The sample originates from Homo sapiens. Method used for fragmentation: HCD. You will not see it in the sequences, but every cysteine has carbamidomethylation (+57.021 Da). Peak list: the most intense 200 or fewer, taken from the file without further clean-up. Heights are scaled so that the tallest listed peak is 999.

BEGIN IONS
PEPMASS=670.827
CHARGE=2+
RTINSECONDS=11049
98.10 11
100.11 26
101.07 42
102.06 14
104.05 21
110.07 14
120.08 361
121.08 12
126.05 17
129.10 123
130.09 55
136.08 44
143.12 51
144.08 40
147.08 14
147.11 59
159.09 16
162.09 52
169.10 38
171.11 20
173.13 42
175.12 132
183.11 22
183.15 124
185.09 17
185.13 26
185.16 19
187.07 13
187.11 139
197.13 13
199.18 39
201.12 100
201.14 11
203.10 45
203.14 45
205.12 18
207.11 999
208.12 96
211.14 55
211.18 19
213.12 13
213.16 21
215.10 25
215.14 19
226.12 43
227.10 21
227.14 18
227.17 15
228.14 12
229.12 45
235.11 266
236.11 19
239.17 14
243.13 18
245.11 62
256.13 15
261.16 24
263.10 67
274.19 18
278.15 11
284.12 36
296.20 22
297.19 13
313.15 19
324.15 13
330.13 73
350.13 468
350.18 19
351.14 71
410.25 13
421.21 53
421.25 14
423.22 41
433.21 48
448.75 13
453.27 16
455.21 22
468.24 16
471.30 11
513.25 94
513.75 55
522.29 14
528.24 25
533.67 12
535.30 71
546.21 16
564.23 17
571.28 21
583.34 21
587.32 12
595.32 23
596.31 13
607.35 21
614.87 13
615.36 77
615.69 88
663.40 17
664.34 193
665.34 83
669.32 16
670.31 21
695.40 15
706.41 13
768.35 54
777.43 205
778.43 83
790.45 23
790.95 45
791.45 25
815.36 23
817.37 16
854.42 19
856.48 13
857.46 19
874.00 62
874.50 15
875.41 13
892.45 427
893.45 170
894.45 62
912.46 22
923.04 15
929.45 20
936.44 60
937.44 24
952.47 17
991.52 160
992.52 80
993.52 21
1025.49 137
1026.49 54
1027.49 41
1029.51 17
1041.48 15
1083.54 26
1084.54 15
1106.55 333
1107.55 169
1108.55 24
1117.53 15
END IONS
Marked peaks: y_1 +R 175.12, y_2 +V 274.19, y_3 +F 421.25, y_4 +N 535.30, y_5 +E 664.34, y_6 +I 777.43, y_7 +D 892.45, y_8 +V 991.52, y_9 +D 1106.55, b_2 +SF 235.11, b_3 +D 350.13, b_5 +VD 564.23, b_5-H2O 546.21, a_2 207.11, DV-CO internal 187.11, DI-CO internal 201.12, DV internal 215.10, IE-CO internal 215.14, DI internal 229.12, IE internal 243.13, FD internal 263.10, DVD internal 330.13, E immonium 102.06, F immonium 120.08, F immonium isotope 121.08, a_2 isotope 208.12, b_2 isotope 236.11, b_3 isotope 351.14, y_5 isotope 665.34, y_6 isotope 778.43, y_7 isotope 893.45, y_7 2nd isotope 894.45, y_8 isotope 992.52, y_8 2nd isotope 993.52, y_9 isotope 1107.55, y_9 2nd isotope 1108.55
Proposed peptides:
1. SFDVDIENFVR [very high]
Formula: C60H89N15O20 | Theoretical neutral mass: 1339.6408 Da | Source protein: Homeobox protein PKNOX1 (PKNOX1, P55347) | Species: Homo sapiens | Measured neutral mass: 1339.639 Da | Stretches of unproven order: S1-F2